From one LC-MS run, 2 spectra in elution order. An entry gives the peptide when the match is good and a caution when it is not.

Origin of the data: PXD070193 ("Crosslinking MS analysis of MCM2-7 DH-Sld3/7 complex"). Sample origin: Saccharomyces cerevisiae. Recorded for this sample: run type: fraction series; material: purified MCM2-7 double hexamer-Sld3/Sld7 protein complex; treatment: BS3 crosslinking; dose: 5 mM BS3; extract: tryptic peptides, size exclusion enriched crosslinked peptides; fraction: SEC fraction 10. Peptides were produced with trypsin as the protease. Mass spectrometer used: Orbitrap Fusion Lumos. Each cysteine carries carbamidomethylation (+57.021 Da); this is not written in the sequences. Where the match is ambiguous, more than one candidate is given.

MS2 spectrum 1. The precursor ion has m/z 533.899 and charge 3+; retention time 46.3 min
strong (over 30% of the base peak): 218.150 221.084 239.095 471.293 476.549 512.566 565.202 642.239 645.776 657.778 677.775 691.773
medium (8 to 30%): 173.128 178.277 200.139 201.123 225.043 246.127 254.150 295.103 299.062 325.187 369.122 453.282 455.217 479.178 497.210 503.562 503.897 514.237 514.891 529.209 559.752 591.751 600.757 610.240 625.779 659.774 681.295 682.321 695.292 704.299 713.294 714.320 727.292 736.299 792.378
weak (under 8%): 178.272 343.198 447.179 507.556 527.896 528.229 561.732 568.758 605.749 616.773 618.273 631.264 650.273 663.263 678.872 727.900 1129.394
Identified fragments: 218.150 = y2 +AK | 471.293 = y5 +PGV | 681.295 = y7 +GD[+37.9469] | 600.757 = y11^2+ | 657.778 = y12^2+ +N | 714.320 = y13^2+ +I | 476.549 = y13^3+ | 514.891 = y14^3+ +D | 1129.394 = b10 | 200.139 = y2-18 | 201.123 = y2-17 | 568.758 = y11-64^2+ | 591.751 = y11-18^2+ | 625.779 = y12-64^2+ | 682.321 = y13-64^2+ | 512.566 = prec-64^3+ | 527.896 = prec-18^3+ | 528.229 = prec-17^3+ | 254.150 = internal-PGV | 325.187 = internal-PGVA
Ranked matches:
1. GDINVCLM[+15.9949]GDPGVAK with a calcium ion in place of two protons (+37.947 Da); the site is not settled	40%
Measured neutral mass: 1598.675 Da

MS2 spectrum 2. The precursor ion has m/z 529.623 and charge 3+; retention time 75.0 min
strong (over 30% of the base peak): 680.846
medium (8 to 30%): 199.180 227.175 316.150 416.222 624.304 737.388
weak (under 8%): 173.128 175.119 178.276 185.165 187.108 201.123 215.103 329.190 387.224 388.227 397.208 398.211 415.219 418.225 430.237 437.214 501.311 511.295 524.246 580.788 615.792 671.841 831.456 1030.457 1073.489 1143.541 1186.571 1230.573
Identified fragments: 175.119 = y1 +R | 437.214 = y3 +FD | 418.225 = y6^2+ +LRE | 524.246 = y8^2+ +D[-18.0106]D | 580.788 = y9^2+ +L | 624.304 = y10^2+ +S | 680.846 = y11^2+ +I | 737.388 = y12^2+ +I | 227.175 = b2 +II | 1030.457 = y8-17 | 1143.541 = y9-17 | 1230.573 = y10-17 | 615.792 = y10-17^2+ | 671.841 = y11-18^2+ | 199.180 = a2 | 173.128 = internal-IS-28 | 201.123 = internal-IS
Ranked matches:
1. IIISLD[-18.0106]DLREFDR	45%
2. IIISLDD[-18.0106]LREFDR	45%
Positional isomers that this scan does not fully resolve.
Measured neutral mass: 1585.847 Da